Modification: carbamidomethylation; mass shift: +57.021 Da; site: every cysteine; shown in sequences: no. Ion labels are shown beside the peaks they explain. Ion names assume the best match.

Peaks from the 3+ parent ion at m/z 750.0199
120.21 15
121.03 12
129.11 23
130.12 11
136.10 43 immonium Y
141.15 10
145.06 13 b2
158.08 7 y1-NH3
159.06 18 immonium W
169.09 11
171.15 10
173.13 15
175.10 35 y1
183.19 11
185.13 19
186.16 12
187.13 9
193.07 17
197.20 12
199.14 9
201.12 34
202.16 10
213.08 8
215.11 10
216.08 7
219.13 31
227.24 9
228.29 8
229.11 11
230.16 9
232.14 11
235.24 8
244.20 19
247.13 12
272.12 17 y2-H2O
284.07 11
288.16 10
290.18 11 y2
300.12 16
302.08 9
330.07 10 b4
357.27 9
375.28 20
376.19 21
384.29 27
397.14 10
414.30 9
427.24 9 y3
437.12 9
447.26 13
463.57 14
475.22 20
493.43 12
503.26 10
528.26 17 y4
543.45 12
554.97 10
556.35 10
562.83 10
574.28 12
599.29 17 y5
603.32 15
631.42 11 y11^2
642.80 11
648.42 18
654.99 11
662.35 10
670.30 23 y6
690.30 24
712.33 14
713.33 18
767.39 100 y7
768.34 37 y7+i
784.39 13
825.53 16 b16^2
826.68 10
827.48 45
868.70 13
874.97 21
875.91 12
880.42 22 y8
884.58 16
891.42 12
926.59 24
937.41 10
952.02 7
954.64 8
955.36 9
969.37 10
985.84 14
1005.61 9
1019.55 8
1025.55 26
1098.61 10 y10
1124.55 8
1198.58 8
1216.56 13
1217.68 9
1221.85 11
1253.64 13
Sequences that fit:
1) GSGQGWLTAEYAM(ox)LPAATHDR, confident, 99%
Calculated monoisotopic mass: 2247.0379 Da | Share of listed intensity explained: 27% | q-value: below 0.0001 | Residues whose order the peaks leave open: G1-S2, G3-Q4, G5-E10, A12-M13

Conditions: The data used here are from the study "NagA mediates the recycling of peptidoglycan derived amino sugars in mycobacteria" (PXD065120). The sample was obtained from Mycolicibacterium smegmatis. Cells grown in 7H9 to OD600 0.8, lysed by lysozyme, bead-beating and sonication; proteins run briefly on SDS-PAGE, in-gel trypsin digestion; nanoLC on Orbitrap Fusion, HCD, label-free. Sample conditions: material: whole cells; medium: Middlebrook 7H9; time: mid-exponential phase (OD600 0.8); genotype: nagA deletion mutant. Proteolysis was carried out with trypsin. The instrument in this experiment was Orbitrap Fusion. Expect fragment mass errors of up to 0.5 m/z.